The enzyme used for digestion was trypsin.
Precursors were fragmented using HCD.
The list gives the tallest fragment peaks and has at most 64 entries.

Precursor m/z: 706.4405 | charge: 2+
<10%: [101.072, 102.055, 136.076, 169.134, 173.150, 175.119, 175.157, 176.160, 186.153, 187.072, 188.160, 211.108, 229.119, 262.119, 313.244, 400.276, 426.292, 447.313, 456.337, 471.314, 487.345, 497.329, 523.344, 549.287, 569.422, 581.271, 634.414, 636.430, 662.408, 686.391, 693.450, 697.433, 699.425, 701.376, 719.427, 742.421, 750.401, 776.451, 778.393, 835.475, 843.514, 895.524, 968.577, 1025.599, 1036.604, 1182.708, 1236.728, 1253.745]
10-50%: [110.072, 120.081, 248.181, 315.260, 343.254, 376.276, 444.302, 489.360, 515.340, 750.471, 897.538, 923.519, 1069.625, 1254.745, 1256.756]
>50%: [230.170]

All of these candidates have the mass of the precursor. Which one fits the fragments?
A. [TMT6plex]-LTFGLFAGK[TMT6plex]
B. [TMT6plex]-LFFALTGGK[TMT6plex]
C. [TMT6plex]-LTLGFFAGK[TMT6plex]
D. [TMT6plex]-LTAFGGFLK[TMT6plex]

D.

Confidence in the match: firm, 99%
Fragment assignments: [(376.276, "y1"), (489.360, "y2"), (636.430, "y3"), (693.450, "y4"), (750.471, "y5"), (897.538, "y6"), (968.577, "y7"), (1069.625, "y8"), (343.254, "b1"), (444.302, "b2"), (515.340, "b3"), (662.408, "b4"), (719.427, "b5"), (776.451, "b6"), (923.519, "b7"), (1036.604, "b8"), (426.292, "b2-H2O"), (497.329, "b3-H2O"), (315.260, "a1"), (487.345, "a3"), (634.414, "a4"), (895.524, "a7"), (697.433, "precursor-H2O++"), (262.119, "FGG internal"), (120.081, "Imm-F"), (230.170, "whole tag")]